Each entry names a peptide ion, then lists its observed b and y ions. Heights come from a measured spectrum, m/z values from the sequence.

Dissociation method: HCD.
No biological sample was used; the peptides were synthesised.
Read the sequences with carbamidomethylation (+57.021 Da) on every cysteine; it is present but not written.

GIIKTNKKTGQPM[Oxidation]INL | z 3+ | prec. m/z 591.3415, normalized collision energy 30
132.102 / 348 <y1+>; 171.113 / 239 <b2+>; 246.145 / 478 <y2+>
284.197 / 120 <b3+>; 359.229 / 43 <y3+>; 412.292 / 33 <b4+>
442.290 / 98 <b8++>; 492.814 / 33 <b9++>; 506.264 / 11 <y4+>
513.340 / 54 <b5+>; 521.324 / 43 <b10++>; 573.321 / 22 <y10++>
585.354 / 793 <b11++>; 603.317 / 120 <y5+>; 627.382 / 33 <b6+>
633.880 / 98 <b12++>; 680.866 / 33 <y12++>; 707.398 / 1000 <b13++>
744.914 / 43 <y13++>; 763.940 / 565 <b14++>; 801.456 / 54 <y14++>
820.961 / 424 <b15++>; 883.572 / 22 <b8+>; 1169.700 / 87 <b11+>

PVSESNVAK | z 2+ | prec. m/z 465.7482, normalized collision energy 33
147.113 / 250 <y1+>; 197.128 / 370 <b2+>; 218.150 / 330 <y2+>
284.160 / 100 <b3+>; 317.218 / 150 <y3+>; 413.203 / 60 <b4+>
431.261 / 90 <y4+>; 518.293 / 230 <y5+>; 614.278 / 120 <b6+>
647.336 / 90 <y6+>; 713.346 / 50 <b7+>; 734.368 / 1000 <y7+>
833.436 / 350 <y8+>

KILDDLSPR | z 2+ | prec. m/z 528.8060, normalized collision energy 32
175.119 / 60 <y1+>; 242.186 / 120 <b2+>; 272.172 / 30 <y2+>
355.270 / 50 <b3+>; 359.204 / 50 <y3+>; 470.297 / 10 <b4+>
585.324 / 10 <b5+>; 587.315 / 170 <y5+>; 702.342 / 350 <y6+>
815.426 / 1000 <y7+>